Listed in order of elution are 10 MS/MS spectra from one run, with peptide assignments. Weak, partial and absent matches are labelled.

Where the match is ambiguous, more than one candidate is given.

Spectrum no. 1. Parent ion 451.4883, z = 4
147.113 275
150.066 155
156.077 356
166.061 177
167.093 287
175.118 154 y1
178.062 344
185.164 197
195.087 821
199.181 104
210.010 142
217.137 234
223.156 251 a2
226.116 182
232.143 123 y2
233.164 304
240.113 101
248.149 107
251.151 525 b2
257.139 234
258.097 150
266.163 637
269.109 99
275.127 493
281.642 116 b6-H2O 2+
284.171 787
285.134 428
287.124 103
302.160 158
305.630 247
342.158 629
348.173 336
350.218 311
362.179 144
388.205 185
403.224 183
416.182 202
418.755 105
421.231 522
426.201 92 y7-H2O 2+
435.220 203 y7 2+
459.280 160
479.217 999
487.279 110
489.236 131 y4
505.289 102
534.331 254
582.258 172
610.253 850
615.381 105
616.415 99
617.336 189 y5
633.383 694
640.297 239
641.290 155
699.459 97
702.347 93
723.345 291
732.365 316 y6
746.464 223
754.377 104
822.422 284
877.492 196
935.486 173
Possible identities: {"HLGGSQQLLHN[+0.9840]KQEGR": "35%"}
Neutral mass: 1801.924 Da

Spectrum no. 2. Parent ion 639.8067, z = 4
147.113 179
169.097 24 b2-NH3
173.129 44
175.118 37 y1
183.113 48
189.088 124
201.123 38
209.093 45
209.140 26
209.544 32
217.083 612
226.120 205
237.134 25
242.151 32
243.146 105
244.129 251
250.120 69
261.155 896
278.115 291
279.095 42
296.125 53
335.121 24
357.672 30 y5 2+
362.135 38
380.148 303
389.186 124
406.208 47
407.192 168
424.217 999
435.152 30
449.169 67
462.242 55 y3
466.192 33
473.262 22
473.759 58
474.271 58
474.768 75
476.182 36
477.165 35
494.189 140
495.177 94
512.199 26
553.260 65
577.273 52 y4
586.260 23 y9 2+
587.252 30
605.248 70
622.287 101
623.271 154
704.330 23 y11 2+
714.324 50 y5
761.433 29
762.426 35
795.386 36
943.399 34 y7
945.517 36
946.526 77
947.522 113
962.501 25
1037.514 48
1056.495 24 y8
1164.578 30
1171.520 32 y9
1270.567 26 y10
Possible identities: {"KGSFSIQHTYHVDINDHDWTR": "90%"}
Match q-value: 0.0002 | From protein: Semenogelin-2 (SEMG2, Q02383) | Residues: 60-80 | Neutral mass: 2555.198 Da

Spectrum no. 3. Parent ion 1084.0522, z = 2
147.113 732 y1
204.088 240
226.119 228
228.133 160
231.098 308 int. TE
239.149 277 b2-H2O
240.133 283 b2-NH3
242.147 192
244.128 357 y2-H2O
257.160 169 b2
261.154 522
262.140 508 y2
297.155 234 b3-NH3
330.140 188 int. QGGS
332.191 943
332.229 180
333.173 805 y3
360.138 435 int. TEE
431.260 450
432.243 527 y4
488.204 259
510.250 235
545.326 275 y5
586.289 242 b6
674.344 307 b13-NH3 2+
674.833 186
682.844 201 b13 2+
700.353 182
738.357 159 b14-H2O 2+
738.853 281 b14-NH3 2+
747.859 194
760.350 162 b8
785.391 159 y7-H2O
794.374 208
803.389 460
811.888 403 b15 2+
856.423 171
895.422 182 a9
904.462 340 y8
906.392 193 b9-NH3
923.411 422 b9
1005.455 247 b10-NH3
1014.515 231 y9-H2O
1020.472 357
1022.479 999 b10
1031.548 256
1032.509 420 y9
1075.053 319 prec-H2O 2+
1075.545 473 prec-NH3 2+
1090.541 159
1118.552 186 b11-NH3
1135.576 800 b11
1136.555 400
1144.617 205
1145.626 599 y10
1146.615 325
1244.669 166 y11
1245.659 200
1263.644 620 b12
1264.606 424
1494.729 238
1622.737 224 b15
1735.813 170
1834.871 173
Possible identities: {"KQGGSQSSYVLQTEELVAN[+0.9840]K": "85%"}
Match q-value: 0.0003 | From protein: Semenogelin-1 (SEMG1, P04279) | Residues: 186-205 | Neutral mass: 2166.090 Da

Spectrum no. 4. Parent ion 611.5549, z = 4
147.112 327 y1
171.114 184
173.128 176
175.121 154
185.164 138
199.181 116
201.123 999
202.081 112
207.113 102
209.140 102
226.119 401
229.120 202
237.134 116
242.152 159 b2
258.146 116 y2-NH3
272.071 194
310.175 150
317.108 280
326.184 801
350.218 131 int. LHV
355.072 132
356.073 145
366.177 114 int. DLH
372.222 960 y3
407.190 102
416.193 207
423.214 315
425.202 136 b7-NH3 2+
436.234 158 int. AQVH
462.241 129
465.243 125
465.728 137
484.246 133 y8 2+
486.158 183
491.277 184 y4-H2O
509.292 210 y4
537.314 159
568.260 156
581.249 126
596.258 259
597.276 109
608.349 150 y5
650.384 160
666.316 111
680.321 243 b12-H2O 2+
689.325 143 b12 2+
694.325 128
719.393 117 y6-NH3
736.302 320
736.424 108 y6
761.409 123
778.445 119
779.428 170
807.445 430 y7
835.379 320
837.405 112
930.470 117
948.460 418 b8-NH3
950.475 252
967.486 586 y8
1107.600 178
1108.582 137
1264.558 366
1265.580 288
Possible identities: {"LQC[+57.0215]VDLHVISN[-17.0265]DVC[+57.0215]AQVHPQK": "30%", "LQ[-17.0265]C[+57.0215]VDLHVISNDVC[+57.0215]AQVHPQK": "25%"}
Positional isomers that this scan does not fully resolve.
Neutral mass: 2442.190 Da

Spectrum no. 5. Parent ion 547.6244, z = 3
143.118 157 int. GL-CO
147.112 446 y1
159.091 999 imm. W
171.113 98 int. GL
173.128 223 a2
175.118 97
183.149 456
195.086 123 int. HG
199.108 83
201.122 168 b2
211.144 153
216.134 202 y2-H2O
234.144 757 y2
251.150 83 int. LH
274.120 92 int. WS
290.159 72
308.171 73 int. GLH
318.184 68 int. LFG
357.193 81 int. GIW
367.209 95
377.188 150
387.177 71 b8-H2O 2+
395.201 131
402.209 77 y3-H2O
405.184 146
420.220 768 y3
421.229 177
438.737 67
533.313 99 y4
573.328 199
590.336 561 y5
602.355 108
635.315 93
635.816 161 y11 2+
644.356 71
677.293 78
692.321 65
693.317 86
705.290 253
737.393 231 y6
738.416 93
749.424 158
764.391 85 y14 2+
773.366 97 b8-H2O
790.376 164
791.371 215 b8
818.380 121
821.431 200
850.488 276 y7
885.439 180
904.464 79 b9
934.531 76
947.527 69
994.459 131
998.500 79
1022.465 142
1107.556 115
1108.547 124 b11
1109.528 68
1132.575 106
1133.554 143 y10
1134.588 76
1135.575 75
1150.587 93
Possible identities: {"LSGLHGQ[-17.0265]DLFGIWSK": "35%"}
Neutral mass: 1639.851 Da

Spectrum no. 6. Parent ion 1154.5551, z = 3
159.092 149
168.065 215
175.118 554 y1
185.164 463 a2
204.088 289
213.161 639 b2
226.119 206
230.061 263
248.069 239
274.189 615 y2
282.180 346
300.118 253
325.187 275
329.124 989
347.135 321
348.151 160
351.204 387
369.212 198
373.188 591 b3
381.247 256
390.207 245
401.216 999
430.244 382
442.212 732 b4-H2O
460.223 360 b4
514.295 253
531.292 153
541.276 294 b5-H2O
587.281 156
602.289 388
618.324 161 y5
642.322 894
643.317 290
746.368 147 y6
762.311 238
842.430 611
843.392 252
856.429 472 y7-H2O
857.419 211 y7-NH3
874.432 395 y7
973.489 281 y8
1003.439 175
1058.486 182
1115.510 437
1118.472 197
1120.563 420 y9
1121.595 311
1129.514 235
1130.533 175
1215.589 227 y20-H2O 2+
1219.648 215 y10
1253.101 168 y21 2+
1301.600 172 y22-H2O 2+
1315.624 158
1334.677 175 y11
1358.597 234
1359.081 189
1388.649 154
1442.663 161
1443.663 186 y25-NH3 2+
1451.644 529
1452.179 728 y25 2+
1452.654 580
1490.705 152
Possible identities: {"LVC[+57.0215]SVPGEDGIETHFDELQ[+0.9840]DVFVQQTQDVR": "65%", "LVC[+57.0215]SVPGEDGIETHFDELQDVFVQQTQDVR at M+1": "15%"}
The 1 Da shift has two readings: isotope or deamidation.
Neutral mass: 3460.643 Da

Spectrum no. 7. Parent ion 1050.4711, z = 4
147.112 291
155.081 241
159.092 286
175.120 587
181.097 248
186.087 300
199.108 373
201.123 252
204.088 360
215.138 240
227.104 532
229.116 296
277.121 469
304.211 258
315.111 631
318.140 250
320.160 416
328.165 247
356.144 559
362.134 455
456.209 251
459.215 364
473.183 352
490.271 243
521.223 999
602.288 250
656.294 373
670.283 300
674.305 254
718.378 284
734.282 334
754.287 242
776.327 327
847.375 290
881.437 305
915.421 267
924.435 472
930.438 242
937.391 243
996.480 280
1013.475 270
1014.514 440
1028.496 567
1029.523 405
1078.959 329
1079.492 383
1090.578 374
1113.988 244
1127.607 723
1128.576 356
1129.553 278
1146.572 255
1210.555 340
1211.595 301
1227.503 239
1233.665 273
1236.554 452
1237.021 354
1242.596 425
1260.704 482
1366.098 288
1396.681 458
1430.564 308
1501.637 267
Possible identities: unknown
Neutral mass: 4197.855 Da

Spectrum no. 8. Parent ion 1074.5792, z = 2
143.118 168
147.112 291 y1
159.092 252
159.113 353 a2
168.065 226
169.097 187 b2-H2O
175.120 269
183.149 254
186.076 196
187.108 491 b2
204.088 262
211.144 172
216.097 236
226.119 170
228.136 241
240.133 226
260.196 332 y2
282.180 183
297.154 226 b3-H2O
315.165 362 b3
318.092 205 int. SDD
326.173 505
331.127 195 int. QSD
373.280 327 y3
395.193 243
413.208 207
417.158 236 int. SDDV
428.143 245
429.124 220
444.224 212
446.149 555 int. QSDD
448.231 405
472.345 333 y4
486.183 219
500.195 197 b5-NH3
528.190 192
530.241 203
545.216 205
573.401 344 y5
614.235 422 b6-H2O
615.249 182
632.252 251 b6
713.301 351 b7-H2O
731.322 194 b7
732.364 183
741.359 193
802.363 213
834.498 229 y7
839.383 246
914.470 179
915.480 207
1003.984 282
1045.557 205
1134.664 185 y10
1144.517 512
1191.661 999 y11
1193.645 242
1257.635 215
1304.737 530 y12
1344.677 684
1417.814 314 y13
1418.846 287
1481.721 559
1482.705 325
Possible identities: {"SVQSDDVLLGNSVNFTVILK": "99%"}
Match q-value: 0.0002 | From protein: Protein-glutamine gamma-glutamyltransferase 4 (TGM4, P49221) | Residues: 476-495 | Neutral mass: 2147.144 Da

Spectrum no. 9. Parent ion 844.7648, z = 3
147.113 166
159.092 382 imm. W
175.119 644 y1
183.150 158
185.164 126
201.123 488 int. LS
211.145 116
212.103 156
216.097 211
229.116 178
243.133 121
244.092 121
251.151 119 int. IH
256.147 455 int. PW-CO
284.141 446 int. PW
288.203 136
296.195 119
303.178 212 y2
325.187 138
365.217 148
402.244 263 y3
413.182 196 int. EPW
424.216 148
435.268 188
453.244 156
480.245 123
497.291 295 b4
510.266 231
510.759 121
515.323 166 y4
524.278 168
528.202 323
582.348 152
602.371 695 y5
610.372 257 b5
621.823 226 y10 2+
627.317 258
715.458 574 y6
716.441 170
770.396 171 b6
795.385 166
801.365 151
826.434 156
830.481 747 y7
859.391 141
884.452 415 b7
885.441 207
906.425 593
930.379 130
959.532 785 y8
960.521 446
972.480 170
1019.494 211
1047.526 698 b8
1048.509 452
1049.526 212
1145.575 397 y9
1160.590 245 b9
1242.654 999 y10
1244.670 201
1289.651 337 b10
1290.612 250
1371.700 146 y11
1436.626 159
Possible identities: {"VFIHLC[+57.0215]NYIEPWEDLSLVQR at M+1": "99%"}
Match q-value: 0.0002 | From protein: Metalloproteinase inhibitor 4 (TIMP4, Q99727) | Residues: 126-145 | Neutral mass: 2531.273 Da (M+1 peak)

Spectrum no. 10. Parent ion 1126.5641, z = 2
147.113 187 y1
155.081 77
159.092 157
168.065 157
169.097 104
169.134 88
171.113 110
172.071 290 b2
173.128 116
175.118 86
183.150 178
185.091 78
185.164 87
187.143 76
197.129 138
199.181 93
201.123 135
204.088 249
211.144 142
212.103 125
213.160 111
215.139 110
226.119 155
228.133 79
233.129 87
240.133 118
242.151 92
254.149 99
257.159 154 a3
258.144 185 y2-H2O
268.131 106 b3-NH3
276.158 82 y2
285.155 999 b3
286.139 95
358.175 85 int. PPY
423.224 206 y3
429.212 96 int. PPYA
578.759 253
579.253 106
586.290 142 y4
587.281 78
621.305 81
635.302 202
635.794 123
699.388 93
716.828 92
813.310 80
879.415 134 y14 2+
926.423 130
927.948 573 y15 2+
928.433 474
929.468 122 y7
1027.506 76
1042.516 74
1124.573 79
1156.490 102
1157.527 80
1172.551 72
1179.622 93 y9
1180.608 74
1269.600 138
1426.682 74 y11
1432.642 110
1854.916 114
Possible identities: {"NGLLPPYASC[+57.0215]HLTELYFEK": "99%"}
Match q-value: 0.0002 | From protein: Prostatic acid phosphatase (ACP3, P15309) | Residues: 304-322 | Neutral mass: 2251.114 Da

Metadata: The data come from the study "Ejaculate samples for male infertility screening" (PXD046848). The sample was prepared from Homo sapiens. Sample conditions: material: whole ejaculate; clinical group: healthy normozoospermic fertile. The sample was digested using trypsin. Analysis was carried out on Q Exactive HF.